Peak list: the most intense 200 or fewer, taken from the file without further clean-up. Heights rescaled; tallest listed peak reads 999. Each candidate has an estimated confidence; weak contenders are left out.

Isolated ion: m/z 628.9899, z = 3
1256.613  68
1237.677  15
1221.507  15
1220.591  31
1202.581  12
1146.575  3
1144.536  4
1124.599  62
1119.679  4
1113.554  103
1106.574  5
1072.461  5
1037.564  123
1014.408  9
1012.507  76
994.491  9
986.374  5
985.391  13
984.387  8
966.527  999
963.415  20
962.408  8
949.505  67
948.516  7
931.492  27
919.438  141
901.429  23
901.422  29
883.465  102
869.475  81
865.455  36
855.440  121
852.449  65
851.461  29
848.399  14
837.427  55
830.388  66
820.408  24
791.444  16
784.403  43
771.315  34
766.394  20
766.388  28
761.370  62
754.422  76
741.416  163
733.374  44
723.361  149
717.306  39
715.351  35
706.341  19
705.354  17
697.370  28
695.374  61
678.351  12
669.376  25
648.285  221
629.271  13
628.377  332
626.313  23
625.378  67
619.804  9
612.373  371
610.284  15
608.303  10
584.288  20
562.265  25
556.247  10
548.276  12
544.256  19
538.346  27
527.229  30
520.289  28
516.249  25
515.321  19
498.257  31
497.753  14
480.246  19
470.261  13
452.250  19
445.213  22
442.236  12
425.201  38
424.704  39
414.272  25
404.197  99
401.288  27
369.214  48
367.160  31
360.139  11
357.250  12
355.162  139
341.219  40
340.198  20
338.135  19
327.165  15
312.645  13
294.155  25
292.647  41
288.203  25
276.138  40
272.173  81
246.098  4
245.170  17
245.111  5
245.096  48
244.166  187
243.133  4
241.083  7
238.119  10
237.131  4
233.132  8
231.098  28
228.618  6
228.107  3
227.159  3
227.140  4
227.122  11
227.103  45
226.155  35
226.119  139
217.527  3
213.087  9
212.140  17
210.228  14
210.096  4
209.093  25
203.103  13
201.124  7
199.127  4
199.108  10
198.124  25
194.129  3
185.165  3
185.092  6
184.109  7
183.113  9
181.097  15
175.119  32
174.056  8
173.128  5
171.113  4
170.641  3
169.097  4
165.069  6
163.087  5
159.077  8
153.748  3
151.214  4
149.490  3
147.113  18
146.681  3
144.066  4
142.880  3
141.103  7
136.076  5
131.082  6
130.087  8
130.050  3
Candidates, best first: {"M(+15.99)KQPM(+15.99)ISAPQEPTGLPK": "99%"}
Modifications: oxidation on M1 and oxidation on M5
Elemental formula: C81H137N21O26S2
Error: -0.3 ppm
Intensity explained: 61%
Bond coverage: 14 of 16
Stretches of unproven order: M1-K2, P4-M5
Peak assignments: 147.113 (y1) | 244.166 (y2) | 357.250 (y3) | 414.272 (y4) | 515.321 (y5) | 612.373 (y6) | 741.416 (y7) | 869.475 (y8) | 966.527 (y9) | 1037.564 (y10) | 1124.599 (y11) | 1237.677 (y12) | 276.138 (b2) | 404.197 (b3) | 648.285 (b5) | 761.370 (b6) | 848.399 (b7) | 424.704 (b7++) | 919.438 (b8) | 130.087 (y1-NH3) | 226.155 (y2-H2O) | 227.140 (y2-NH3) | 851.461 (y8-H2O) | 852.449 (y8-NH3) | 948.516 (y9-H2O) | 949.505 (y9-NH3) | 212.140 (b2-CH4SO) | 340.198 (b3-CH4SO) | 584.288 (b5-CH4SO) | 697.370 (b6-CH4SO) | 784.403 (b7-CH4SO) | 830.388 (b7-H2O) | 855.440 (b8-CH4SO) | 901.429 (b8-H2O) | 733.374 (a6) | 820.408 (a7) | 131.082 (int(SA-CO)) | 141.103 (int(AP-CO)) | 159.077 (int(SA)) | 169.097 (int(AP)) | 171.113 (int(GL)) | 173.128 (int(IS-CO)) | 181.097 (int(PT-H2O)) | 183.113 (int(IS-H2O)) | 198.124 (int(QP-CO)) | 199.108 (int(PT)) | 201.124 (int(IS)) | 209.093 (int(EP-H2O)) | 226.119 (int(QP)) | 227.103 (int(EP)) | 245.096 (int(PM(+15.99))) | 355.162 (int(PQE)) | 369.214 (int(ISAP)) | 445.213 (int(PM(+15.99)IS)) | 516.249 (int(PM(+15.99)ISA)) | 610.284 (int(PQEPTG)) | 199.127 (int(QP-CO) M+1) | 210.096 (int(EP-H2O) M+1) | 227.122 (int(QP) M+1) | 245.170 (y2 M+1) | 246.098 (int(PM(+15.99)) M+1)

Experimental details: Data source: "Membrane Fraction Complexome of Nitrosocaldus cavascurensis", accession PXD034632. Derived from Candidatus Nitrosocaldus cavascurensis. Sample conditions: material: cell membrane fraction; medium: freshwater medium with 1 mM ammonium chloride and 1 mM pyruvate; setting: bioreactor batch culture at 68 °C, pH 7.0; extract: n-dodecyl-beta-D-maltoside solubilized membrane proteins, blue-native PAGE gel bands. The protease used was trypsin. Which instrument? Q Exactive HF. Fragments with a clear isotope pattern were recalculated as singly charged ions.